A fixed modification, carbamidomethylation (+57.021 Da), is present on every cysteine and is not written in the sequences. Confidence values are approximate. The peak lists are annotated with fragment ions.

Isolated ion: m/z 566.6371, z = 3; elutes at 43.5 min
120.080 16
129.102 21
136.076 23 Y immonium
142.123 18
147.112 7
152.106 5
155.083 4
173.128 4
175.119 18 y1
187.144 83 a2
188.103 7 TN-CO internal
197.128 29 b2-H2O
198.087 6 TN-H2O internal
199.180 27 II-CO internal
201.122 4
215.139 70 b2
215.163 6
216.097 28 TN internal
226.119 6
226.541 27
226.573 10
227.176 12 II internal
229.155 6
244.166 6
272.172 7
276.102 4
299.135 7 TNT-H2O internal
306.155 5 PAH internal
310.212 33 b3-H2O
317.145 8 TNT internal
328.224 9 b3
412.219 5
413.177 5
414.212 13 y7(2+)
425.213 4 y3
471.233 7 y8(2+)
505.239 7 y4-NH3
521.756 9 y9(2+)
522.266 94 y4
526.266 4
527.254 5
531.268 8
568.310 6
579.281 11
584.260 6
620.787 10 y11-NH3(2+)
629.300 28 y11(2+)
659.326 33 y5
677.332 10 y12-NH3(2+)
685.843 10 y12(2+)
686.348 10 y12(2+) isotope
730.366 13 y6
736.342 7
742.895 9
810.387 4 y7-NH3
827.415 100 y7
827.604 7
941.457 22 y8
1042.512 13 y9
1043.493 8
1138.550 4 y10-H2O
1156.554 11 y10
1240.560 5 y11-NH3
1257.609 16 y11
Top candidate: ITIITNTNPAHPSYR - 99%
Chemical formula: C75H120N22O23; Monoisotopic mass: 1696.8897 Da; Intensity explained: 77%; Backbone bonds with an ion: 12 of 14; Protein: Peptide ABC transporter substrate-binding protein (CBS1_08895, A0ABX5QU77); Protein positions: 442-456; Measured neutral mass: 1696.889 Da

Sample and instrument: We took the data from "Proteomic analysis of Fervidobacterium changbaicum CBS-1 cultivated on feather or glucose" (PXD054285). Taxonomy: Fervidobacterium changbaicum. Sample conditions: strain: CBS-1; genome: CP026721. Digestion protease: trypsin. Instrument: Orbitrap Exploris 480.